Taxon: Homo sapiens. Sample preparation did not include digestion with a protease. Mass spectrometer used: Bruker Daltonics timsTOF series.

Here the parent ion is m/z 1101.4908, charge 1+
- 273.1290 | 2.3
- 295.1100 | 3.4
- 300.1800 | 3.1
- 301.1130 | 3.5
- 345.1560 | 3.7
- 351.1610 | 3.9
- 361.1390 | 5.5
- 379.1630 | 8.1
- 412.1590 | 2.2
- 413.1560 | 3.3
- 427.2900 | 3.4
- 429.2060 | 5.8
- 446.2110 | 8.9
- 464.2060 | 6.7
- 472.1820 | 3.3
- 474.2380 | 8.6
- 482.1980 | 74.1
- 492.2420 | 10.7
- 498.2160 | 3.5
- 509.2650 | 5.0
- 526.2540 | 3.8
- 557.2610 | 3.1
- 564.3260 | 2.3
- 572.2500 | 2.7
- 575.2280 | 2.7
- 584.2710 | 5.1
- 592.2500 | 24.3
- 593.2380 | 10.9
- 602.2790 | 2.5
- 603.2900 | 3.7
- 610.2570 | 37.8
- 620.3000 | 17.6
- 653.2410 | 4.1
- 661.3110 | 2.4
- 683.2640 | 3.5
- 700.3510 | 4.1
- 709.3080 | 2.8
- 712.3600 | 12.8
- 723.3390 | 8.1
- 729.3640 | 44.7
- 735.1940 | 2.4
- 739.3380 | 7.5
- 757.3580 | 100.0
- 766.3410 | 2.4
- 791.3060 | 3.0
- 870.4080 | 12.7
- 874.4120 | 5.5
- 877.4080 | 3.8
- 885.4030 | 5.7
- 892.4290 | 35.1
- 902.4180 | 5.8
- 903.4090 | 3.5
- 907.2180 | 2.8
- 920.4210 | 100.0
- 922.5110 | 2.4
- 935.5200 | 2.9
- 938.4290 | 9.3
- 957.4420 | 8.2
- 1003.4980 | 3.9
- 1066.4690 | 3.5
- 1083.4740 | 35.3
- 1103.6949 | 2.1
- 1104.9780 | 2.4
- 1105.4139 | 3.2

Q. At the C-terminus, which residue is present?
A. Tyrosine, symbol Y.

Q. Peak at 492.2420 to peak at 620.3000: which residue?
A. The peaks are 128.0580 apart, matching glutamine (Q) with residue mass 128.0586.

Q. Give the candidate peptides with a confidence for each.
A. GSSFIQHYY
Assignment confidence: confident, 99%

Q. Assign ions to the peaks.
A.
351.16	a4
379.16	b4
482.20	y3
492.24	b5
592.25	y4-H2O
593.24	y4-NH3
610.26	y4
620.30	b6
723.34	y5
729.36	a7
757.36	b7
870.41	y6
892.43	a8
902.42	b8-H2O
903.41	b8-H2O M+1
920.42	b8
957.44	y7
1083.47	prec-H2O

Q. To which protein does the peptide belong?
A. Nuclear transport factor 2 (NUTF2, P61970), residues 11 to 19.

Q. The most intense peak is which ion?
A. m/z: 920.4210 | Ion: b8 | Description: the first 8 residues (GSSFIQHY), charge 1+

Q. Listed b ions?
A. b4, b5, b6, b7 and b8.

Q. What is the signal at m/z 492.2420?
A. For m/z 492.2420, the assignment is b5: the first 5 residues (GSSFI), charge 1+.